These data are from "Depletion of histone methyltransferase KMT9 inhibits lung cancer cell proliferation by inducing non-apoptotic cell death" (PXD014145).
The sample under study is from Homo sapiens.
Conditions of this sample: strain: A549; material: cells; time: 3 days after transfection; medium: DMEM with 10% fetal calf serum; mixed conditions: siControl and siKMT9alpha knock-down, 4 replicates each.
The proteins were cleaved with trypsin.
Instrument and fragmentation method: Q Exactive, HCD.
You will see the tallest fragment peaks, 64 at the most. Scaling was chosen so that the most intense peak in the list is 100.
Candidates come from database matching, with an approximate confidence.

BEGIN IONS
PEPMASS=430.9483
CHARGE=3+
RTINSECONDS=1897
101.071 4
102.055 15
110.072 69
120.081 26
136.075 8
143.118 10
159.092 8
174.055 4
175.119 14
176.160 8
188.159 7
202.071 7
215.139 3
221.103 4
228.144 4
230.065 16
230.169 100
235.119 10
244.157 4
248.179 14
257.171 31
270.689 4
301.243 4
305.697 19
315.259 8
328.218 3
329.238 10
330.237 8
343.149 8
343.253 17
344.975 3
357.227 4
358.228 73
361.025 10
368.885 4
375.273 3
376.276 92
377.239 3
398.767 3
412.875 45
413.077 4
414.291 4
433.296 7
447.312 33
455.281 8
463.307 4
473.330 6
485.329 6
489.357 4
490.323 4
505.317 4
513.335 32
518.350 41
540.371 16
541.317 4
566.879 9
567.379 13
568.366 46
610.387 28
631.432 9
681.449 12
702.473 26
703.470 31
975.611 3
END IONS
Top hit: [TMT6plex]-QPLLPHK[TMT6plex] (very high, 99%)
Mods: a TMT 6/10/11-plex tag on the N-terminus and a TMT 6/10/11-plex tag on K7
Monoisotopic mass: 1289.8225 Da
Precursor error: +0.4 ppm
Bond coverage: 6 of 6
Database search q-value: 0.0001
Protein match: Solute carrier family 22 member 23 (SLC22A23, A1A5C7)
Residues: 639-645
Species: Homo sapiens
Residues the ladder does not order: none
Ions assigned: 230.169 -> whole tag, 376.276 -> y1, 358.228 -> b1, 110.072 -> imm H, 568.366 -> b3, 513.335 -> y2, 257.171 -> y2^2, 610.387 -> y3, 305.697 -> y3^2, 540.371 -> a3, 681.449 -> b4, 235.119 -> internal PH, 455.281 -> b2, 330.237 -> a1, 101.071 -> imm Q